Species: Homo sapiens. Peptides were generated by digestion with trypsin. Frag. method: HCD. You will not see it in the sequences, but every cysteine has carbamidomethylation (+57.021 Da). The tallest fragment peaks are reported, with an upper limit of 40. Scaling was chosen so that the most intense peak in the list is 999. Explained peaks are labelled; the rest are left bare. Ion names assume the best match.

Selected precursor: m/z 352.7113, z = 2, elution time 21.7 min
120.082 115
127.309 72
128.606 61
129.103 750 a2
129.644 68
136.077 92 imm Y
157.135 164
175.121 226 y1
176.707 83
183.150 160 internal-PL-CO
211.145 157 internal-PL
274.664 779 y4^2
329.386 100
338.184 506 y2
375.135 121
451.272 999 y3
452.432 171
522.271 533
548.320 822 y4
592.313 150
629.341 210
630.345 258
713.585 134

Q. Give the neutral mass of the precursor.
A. 703.408 Da; that is (m/z − 1.00728) times 2.

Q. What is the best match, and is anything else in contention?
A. GVPLYR
Posterior probability: 95%

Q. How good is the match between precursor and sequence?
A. The expected m/z is 352.7081, making the error +9.0 ppm.

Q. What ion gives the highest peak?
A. Assignment for m/z 451.272: y3, i.e. the last 3 residues (LYR), charge 1+.